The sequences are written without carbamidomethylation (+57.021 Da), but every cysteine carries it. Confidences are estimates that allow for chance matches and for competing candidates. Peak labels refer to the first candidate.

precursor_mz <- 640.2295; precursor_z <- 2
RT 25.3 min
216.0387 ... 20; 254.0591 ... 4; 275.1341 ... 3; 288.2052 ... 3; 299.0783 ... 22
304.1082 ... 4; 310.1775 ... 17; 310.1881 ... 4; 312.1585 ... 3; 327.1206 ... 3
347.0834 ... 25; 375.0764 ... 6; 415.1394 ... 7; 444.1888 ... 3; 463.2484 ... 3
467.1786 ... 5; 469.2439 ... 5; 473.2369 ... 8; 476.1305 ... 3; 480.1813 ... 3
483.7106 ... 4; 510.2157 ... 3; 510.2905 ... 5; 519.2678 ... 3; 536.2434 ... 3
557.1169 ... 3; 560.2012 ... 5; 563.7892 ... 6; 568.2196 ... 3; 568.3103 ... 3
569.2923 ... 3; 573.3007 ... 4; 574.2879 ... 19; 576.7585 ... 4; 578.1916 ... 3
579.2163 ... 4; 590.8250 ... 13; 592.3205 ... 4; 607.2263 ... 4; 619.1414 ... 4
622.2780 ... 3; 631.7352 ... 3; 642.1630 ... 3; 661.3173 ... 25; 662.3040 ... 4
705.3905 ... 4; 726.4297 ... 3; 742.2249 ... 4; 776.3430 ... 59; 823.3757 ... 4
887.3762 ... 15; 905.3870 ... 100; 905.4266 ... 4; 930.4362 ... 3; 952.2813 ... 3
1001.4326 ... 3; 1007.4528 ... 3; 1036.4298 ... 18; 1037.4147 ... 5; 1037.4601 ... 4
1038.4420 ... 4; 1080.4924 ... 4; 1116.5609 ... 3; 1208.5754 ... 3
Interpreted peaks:
m/z 310.1775: y2 +YK
m/z 473.2369: y3 +Y
m/z 574.2879: y4 +T
m/z 661.3173: y5 +S
m/z 776.3430: y6 +D
m/z 905.3870: y7 +E
m/z 1036.4298: y8 +M
m/z 375.0764: b2 +Y(+79.97)M
m/z 619.1414: b4 +ED
m/z 887.3762: y7-H2O
m/z 444.1888: y7-H2O^2
m/z 952.2813: b7-H2O
m/z 216.0387: a1
m/z 347.0834: a2
m/z 476.1305: a3
m/z 467.1786: int(DSTY)
Assignment: Y(+79.97)MEDSTYYK (99%)
Calculated mass: 1278.4516 Da
Precursor error: -5.6 ppm
Explained intensity: 61%
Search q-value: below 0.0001
Source protein: Focal adhesion kinase 1 (PTK2, Q05397)
Residues: 570-578
Species: Homo sapiens
Order not shown by the fragments: Y8-K9

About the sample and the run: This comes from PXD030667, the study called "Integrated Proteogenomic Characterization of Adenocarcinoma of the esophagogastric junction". Taxonomy: Homo sapiens. Proteins were proteolysed with trypsin. The spectra were recorded on autoflex.